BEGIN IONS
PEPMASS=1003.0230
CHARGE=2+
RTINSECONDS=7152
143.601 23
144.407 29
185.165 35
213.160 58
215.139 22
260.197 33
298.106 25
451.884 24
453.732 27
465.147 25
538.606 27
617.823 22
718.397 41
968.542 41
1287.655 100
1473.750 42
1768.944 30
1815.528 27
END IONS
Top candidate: VLSTMSVGFDHLSLEELK
Match confidence: 0.90
Calculated mass: 2004.0238 Da
Backbone bonds with an ion: 5 of 17
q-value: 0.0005
Source protein: Glyoxylate reductase/hydroxypyruvate reductase (grhprb, A0A671UDP4)
Species: Sparus aurata
Interpreted peaks:
mz,ion
185.17,a2
213.16,b2
260.20,y2
718.40,y6
968.54,y8
1287.66,b12
1473.75,y13

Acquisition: Organism(s): Sparus aurata. Sample details: material: liver; trial: overcrowding; time: 54 days. Digestion enzyme: trypsin. For these measurements the instrument was Q Exactive.